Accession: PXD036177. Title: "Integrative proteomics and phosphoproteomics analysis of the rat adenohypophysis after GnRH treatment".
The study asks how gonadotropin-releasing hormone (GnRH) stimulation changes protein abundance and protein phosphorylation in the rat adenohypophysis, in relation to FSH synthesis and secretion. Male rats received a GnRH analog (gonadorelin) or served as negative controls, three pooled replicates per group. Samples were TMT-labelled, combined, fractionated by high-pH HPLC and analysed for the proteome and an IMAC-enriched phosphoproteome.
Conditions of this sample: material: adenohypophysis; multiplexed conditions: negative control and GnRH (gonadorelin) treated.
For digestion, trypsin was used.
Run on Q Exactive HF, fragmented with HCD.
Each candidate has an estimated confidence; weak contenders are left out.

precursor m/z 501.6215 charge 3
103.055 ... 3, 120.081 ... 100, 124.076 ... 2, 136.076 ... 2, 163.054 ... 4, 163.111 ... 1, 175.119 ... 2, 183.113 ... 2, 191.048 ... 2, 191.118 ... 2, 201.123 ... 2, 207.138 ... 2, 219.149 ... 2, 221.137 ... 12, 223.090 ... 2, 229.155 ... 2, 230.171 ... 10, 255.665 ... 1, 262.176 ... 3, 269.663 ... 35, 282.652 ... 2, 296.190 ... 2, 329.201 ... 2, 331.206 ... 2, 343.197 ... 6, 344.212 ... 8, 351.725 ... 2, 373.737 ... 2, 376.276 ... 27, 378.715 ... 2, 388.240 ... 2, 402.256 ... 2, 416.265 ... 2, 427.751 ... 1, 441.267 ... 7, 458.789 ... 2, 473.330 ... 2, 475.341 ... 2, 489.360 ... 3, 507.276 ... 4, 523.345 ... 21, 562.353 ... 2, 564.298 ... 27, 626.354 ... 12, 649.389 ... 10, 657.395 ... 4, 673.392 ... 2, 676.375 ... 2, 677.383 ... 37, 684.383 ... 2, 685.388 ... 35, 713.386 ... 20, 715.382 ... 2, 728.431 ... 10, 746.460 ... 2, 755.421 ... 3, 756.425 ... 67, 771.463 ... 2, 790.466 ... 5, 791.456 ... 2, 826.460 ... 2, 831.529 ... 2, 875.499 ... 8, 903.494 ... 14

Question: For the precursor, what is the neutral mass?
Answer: The calculation (m/z − 1.00728) × 3 returns 1501.843 Da.

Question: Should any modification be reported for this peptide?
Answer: Modified: yes (a TMT 6/10/11-plex tag on the N-terminus and a TMT 6/10/11-plex tag on K9).

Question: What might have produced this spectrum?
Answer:
- [+229.1629]-NYGLLSCFK[+229.1629]	0.99

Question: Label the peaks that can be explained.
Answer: [(376.276, "y1"), (523.345, "y2"), (262.176, "y2++"), (626.354, "y3"), (713.386, "y4"), (344.212, "b1"), (507.276, "b2"), (564.298, "b3"), (677.383, "b4"), (790.466, "b5"), (649.389, "a4"), (163.054, "SC-CO internal"), (183.113, "LS-H2O internal"), (191.048, "SC internal"), (201.123, "LS internal"), (120.081, "F immonium"), (136.076, "Y immonium"), (230.171, "whole tag")]

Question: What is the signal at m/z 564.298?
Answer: m/z 564.298 is b3: the first 3 residues (NYG), charge 1+.